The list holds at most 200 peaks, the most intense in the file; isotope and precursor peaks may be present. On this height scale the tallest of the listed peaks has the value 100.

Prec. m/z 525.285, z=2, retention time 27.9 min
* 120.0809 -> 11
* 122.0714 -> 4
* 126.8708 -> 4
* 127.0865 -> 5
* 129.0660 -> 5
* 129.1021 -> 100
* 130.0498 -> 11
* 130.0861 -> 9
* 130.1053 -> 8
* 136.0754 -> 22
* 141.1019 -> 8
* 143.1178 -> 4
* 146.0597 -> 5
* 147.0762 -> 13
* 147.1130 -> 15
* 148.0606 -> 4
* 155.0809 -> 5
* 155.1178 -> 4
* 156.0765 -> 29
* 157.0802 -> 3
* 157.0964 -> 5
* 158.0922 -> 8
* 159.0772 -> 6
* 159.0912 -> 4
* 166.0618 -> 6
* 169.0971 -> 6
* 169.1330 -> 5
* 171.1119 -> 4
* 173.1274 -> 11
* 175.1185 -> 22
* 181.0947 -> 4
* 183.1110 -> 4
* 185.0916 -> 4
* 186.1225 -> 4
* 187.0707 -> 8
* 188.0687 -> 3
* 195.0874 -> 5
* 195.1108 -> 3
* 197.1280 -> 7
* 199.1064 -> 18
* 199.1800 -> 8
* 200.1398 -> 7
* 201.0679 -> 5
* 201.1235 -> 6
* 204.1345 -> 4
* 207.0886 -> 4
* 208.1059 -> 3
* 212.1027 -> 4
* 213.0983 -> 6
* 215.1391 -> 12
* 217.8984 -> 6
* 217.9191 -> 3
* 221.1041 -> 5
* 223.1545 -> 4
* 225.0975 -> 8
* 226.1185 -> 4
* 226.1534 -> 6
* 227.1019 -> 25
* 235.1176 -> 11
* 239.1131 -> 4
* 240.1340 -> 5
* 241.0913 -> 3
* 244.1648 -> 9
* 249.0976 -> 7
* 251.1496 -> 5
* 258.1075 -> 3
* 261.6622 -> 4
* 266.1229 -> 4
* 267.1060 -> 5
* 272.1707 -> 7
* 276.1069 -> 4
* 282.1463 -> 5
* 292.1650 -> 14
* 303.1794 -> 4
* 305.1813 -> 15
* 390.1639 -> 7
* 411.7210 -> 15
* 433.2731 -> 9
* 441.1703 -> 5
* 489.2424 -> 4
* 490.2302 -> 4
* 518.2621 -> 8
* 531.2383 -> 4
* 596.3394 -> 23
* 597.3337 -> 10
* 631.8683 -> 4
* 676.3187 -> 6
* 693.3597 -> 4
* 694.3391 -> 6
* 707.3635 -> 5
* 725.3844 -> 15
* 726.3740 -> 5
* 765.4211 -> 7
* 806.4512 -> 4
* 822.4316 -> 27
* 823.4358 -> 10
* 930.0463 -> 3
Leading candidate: GGIPEYKGTK
Est. probability: 99%
Mods: none; Formula: C47H76N12O15; Monoisotopic mass: 1048.5553 Da; Intensity explained: 36%; Backbone bonds with an ion: 6 of 9; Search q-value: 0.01; Residues whose order the peaks leave open: G1-I3, G8-T9
Fragment matches: y1-H2O+ at 129.1021, y1-NH3+ at 130.0861, y1-H2O+ M+1 at 130.1053, imm Y at 136.0754, y1+ at 147.1130, a3+ at 200.1398, y3+ at 305.1813, internal PEY at 390.1639, y7++ at 411.7210, y4+ at 433.2731, internal PEYK at 518.2621, y5+ at 596.3394, y6-H2O+ at 707.3635, y6+ at 725.3844, y7+ at 822.4316, y7+ M+1 at 823.4358

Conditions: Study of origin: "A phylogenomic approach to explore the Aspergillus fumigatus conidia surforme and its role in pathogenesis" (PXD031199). Experimental condition: material: conidial surface peptides (trypsin shaving); medium: potato dextrose agar. Digestion was done with trypsin. What were the spectra measured on? Q Exactive HF.